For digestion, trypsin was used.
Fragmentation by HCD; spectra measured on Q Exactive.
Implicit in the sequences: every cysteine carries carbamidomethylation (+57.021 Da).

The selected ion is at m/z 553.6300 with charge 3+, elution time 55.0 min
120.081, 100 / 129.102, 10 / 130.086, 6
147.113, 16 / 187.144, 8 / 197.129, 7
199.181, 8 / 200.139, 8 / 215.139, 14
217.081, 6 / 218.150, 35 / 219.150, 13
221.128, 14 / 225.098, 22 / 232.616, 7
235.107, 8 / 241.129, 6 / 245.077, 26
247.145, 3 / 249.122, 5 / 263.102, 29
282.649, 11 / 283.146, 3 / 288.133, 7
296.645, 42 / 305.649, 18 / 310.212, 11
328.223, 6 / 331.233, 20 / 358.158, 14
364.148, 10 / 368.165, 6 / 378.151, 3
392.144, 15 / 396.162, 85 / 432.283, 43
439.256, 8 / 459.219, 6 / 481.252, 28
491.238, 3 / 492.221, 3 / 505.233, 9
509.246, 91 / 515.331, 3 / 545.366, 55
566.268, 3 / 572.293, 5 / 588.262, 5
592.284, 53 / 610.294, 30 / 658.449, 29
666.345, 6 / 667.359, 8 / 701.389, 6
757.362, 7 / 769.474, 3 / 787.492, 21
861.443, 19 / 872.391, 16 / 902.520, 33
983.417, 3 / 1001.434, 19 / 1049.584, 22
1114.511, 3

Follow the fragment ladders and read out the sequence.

Taking the precursor at m/z 553.6300 with its charge of 3+, we get a neutral mass of 1657.868 Da.

The y series goes from the C-terminus, and its starting value is water plus a proton (19.018):
y1 147.113: +128.095 = K
y2 218.150: +71.037 = A
y3 331.233: +113.083 = L/I
y4 432.283: +101.050 = T
y5 545.366: +113.083 = L/I
y6 658.449: +113.083 = L/I
y7 787.492: +129.043 = E
y8 902.520: +115.028 = D
y9 1049.584: +147.064 = F
End of the y ladder to MH+: 609.29 = residues left unassigned

b series, reading in from the N-terminus, initial value a proton (1.007):
b2 225.098: +224.091 = a gap, perhaps H + S
b4 396.162: +171.064 = a gap, perhaps G + N
b5 509.246: +113.084 = L/I
b6 610.294: +101.048 = T
b7 757.362: +147.068 = F
b8 872.391: +115.029 = D
b9 1001.434: +129.043 = E
b10 1114.511: +113.077 = L/I

From these steps alone: <gap 224.091><gap 171.064>LTFDELLTLAK. Each L may be isoleucine.

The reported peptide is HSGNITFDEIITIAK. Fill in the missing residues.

Gap 224.091 -> HS (224.091)
Gap 171.064 -> GN (171.064)
The whole peptide comes to 1657.868 Da, against 1657.868 measured.

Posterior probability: 0.99
Ions assigned:
120.081,F immonium
129.102,y1-H2O
130.086,y1-NH3
147.113,y1
187.144,internal IT-CO
197.129,internal IT-H2O
200.139,y2-H2O
215.139,internal IT
217.081,internal DE-CO
218.150,y2
221.128,internal TF-CO
225.098,b2
235.107,internal FD-CO
245.077,internal DE
249.122,internal TF
263.102,internal FD
296.645,b6-H2O++
305.649,b6++
310.212,internal IIT-H2O
328.223,internal IIT
331.233,y3
358.158,internal DEI
364.148,internal TFD
368.165,a4
378.151,b4-H2O
392.144,internal FDE
396.162,b4
432.283,y4
481.252,a5
491.238,b5-H2O
492.221,b5-NH3
505.233,internal FDEI
509.246,b5
545.366,y5
592.284,b6-H2O
610.294,b6
658.449,y6
757.362,b7
769.474,y7-H2O
787.492,y7
872.391,b8
902.520,y8
983.417,b9-H2O
1001.434,b9
1049.584,y9
1114.511,b10